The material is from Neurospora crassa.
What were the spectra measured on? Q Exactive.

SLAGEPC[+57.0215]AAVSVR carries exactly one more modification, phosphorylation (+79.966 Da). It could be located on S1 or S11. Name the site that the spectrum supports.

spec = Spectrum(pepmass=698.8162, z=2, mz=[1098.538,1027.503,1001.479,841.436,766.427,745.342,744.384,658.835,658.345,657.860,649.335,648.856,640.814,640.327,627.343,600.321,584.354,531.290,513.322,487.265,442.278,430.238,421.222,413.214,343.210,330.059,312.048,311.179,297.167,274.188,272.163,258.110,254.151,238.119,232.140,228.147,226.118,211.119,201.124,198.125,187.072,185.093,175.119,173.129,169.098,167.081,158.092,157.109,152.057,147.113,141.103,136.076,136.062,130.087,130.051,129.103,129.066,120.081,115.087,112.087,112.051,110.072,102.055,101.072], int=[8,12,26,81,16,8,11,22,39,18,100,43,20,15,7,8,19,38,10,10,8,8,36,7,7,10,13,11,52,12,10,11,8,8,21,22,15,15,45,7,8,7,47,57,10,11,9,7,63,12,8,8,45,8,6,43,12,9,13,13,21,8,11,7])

Assigned site S11: SLAGEPC[+57.0215]AAVS[+79.9663]VR. On the basis of b2 at 201.124 and b3 at 272.163, the site that fits is S11, not S1.

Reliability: near certain, 99%
Peak labels:
175.119 y1 +R
274.188 y2 +V
201.124 b2 +SL
272.163 b3 +A
157.109 y1-H2O
158.092 y1-NH3
343.210 y3-H3PO4
442.278 y4-H3PO4
513.322 y5-H3PO4
584.354 y6-H3PO4
744.384 y7-H3PO4
841.436 y8-H3PO4
421.222 y8-H3PO4++
1027.503 y10-H3PO4
1098.538 y11-H3PO4
254.151 b3-H2O
311.179 b4-H2O
173.129 a2
258.110 AGE internal
102.055 imm E
112.087 imm R-NH3